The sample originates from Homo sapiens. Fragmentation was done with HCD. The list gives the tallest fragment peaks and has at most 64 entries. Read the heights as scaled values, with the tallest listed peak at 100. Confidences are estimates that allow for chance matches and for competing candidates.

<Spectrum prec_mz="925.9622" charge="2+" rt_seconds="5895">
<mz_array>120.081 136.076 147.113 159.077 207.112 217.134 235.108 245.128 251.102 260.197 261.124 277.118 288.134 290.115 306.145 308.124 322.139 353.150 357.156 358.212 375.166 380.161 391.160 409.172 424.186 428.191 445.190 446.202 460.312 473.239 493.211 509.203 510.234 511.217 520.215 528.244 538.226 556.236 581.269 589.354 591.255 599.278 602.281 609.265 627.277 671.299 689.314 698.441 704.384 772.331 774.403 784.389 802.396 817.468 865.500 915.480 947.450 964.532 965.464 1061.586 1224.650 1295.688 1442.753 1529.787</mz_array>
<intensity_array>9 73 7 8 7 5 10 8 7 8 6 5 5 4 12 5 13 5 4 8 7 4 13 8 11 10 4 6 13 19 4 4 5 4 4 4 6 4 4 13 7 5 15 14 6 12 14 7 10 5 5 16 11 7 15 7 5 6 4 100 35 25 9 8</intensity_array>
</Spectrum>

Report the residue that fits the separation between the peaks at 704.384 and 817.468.
Subtraction gives 113.084, which matches the residue mass of leucine or isoleucine (L/I) (113.084).

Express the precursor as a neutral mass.
The m/z less the proton mass (1.00728), all multiplied by 2, is 1849.910 Da.

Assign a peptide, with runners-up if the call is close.
TGYSFAYPFLDESIIK - very strong, 99%

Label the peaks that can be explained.
147.11 is y1, 260.20 is y2, 460.31 is y4, 589.35 is y5, 704.38 is y6, 817.47 is y7, 964.53 is y8, 1061.59 is y9, 1224.65 is y10, 1295.69 is y11, 1442.75 is y12, 1529.79 is y13, 159.08 is b2, 322.14 is b3, 409.17 is b4, 556.24 is b5, 627.28 is b6, 391.16 is b4-H2O, 538.23 is b5-H2O, 609.27 is b6-H2O, 772.33 is b7-H2O, 528.24 is a5, 599.28 is a6, 207.11 is internal SF-CO, 217.13 is internal PF-CO, 235.11 is internal SF, 245.13 is internal PF, 251.10 is internal YS, 261.12 is internal YP, 288.13 is internal SFA-H2O, 290.12 is internal GYS-H2O, 306.15 is internal SFA, 308.12 is internal GYS, 358.21 is internal PFL, 445.19 is internal LDES, 473.24 is internal PFLD, 602.28 is internal PFLDE, 689.31 is internal PFLDES, 120.08 is imm. F, 136.08 is imm. Y

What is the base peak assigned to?
The signal at m/z 1061.586 is annotated y9: the last 9 residues (PFLDESIIK), charge 1+.

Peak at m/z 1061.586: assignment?
The annotation at m/z 1061.586 is y9, which stands for the last 9 residues (PFLDESIIK), charge 1+.